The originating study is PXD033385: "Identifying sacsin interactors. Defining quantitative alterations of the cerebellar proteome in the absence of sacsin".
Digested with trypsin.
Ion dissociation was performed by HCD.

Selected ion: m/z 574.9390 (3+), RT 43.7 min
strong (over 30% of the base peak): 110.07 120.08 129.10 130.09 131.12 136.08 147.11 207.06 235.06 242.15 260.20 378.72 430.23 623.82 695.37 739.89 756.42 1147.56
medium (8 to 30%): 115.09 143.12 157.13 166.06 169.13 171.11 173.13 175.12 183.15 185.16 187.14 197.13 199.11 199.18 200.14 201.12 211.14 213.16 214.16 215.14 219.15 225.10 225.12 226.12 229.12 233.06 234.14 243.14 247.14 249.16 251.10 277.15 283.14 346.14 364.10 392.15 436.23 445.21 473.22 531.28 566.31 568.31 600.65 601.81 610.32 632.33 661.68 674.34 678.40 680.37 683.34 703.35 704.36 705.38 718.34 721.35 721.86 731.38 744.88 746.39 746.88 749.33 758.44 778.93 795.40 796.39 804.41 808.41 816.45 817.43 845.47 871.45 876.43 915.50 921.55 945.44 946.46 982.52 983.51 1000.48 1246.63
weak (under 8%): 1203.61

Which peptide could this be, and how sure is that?
1. MCEIVFEDPKTPGEK (0.99)

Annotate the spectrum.
y1 147.11; y4 430.23; y5 531.28; y7 756.42; y7 2+ 378.72; y8 871.45; y8 2+ 436.23; y9 1000.48; y10 1147.56; y11 1246.63; y11 2+ 623.82; y12 2+ 680.37; y13 2+ 744.88; y14 2+ 796.39; b2 235.06; b3 364.10; y1-H2O 129.10; y1-NH3 130.09; a2 207.06; CEI internal 346.14; FED internal 392.15; PKTPGE internal 610.32; immonium F 120.08

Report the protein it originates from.
Bifunctional glutamate/proline--tRNA ligase (Eprs1, Q8CGC7, Mus musculus), residues 1251 to 1265.

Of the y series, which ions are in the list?
y1, y4, y5, y7, y8, y9, y10, y11, y12, y13 and y14.

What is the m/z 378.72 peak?
At m/z 378.72: y7 2+, corresponding to the last 7 residues (PKTPGEK), charge 2+.